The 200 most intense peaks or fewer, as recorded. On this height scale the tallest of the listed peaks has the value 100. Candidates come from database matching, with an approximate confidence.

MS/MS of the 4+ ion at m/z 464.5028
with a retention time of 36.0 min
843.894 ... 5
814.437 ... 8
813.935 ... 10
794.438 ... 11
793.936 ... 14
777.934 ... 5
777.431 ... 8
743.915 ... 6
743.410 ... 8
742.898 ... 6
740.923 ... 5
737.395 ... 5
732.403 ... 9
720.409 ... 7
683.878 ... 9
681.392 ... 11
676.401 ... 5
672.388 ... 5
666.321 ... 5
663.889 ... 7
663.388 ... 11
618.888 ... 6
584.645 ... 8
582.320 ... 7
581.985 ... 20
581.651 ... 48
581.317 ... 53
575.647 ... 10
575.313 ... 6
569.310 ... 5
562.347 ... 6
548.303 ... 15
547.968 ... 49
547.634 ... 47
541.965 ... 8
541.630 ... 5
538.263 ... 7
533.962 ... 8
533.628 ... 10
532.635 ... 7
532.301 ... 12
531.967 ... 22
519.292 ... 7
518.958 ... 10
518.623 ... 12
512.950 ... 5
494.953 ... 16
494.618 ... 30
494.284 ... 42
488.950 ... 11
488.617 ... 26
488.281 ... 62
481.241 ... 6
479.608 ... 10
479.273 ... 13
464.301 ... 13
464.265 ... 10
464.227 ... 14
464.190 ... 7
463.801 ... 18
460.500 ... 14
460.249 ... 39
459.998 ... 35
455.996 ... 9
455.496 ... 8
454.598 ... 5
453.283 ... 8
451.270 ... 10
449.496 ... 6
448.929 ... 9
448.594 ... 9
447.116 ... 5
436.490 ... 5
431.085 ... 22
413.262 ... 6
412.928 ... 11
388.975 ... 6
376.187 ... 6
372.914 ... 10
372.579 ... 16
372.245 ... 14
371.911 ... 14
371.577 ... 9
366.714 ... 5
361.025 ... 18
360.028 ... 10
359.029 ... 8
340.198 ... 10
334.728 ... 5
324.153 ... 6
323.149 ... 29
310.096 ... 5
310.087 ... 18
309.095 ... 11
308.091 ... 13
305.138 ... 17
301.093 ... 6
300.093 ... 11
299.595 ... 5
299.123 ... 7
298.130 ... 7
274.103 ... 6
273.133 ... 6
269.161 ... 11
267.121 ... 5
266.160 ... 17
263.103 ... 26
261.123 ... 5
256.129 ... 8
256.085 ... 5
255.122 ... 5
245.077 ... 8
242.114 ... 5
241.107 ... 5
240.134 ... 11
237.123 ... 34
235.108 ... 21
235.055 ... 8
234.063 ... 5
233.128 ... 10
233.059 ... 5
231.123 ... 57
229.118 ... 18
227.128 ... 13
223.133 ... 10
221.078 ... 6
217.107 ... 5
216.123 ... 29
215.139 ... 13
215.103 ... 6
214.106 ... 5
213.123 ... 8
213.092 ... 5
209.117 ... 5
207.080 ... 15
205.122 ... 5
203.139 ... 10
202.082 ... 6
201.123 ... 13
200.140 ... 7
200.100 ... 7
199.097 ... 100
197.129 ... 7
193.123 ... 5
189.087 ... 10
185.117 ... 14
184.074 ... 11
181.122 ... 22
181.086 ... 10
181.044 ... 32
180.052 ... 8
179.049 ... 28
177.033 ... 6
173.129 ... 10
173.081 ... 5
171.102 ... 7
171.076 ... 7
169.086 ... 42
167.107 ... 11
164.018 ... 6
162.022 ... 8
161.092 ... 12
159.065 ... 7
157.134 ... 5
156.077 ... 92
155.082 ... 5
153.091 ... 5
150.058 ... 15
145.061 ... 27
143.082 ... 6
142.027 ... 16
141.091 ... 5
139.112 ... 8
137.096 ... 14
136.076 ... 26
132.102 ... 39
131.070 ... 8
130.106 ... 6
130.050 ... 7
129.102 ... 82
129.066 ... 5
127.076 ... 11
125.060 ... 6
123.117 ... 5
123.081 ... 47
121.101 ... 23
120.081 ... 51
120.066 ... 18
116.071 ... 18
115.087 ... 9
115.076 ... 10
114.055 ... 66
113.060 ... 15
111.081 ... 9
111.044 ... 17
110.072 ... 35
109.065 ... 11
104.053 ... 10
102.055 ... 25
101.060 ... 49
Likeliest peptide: [Acetyl]-ATSNNPRKFSEKIALH
Chance of being right: 0.99
Mods: acetylation on the N-terminus
Elemental formula: C81H131N25O25
Mass error: +3.9 ppm
Intensity explained: 24%
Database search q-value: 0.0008
Protein match: CREB-regulated transcription coactivator 1 (Crtc1, Q68ED7)
Residues: 2-17
Taxon: Mus musculus
Neutral mass: 1853.982 Da
Residues the ladder does not order: P6-K12
Assignments: 156.08 (y1), 114.06 (b1), 581.32 (y15^3+), 120.08 (imm(F)), 547.97 (y14^3+ isotope), 581.65 (y15^3+ isotope), 547.63 (y14^3+), 460.25 (p-17^4+), 460.00 (p-18^4+), 110.07 (imm(H)), 102.06 (imm(E)), 581.99 (y15^3+ 2nd isotope), 548.30 (y14^3+ 2nd isotope), 460.50 (p-17^4+ isotope), 518.62 (y13^3+), 663.39 (y11^2+), 269.16 (y2), 518.96 (y13^3+ isotope), 340.20 (y3), 777.43 (y13^2+), 453.28 (y4), 720.41 (y12^2+), 519.29 (y13^3+ 2nd isotope), 663.89 (y11^2+ isotope), 582.32 (y15^3+ 3rd isotope), 215.10 (b2), 777.93 (y13^2+ isotope)

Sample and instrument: Species sampled: Mus musculus. Peptidome map of seven metabolically active mouse tissues (liver, muscle, ileum, brain, pancreas, epididymal and subcutaneous fat) from four diabetes-research mouse groups: leptin receptor-deficient db/db versus db/+ on C57BL/KS, and C57BL/6J on low-fat versus high-fat diet, with 12 animals per group. The data were used to train a machine learning model that ranks candidate bioactive peptides, some of which were then tested for function. Heat-stabilized tissue extracted with 0.5% acetic acid or 6 M urea, 10 kDa MWCO filtration, C8 StageTips, no reduction/alkylation; nano-LC C18 160 min gradient on Q Exactive/QE HF, top6 HCD DDA. Sample details: material: brain; strain: C57BL/KS; genotype: Lepr db/+; health: lean control; time: age 15 weeks. A protease was not used on the sample before the peptides were measured. The fragments were produced by HCD.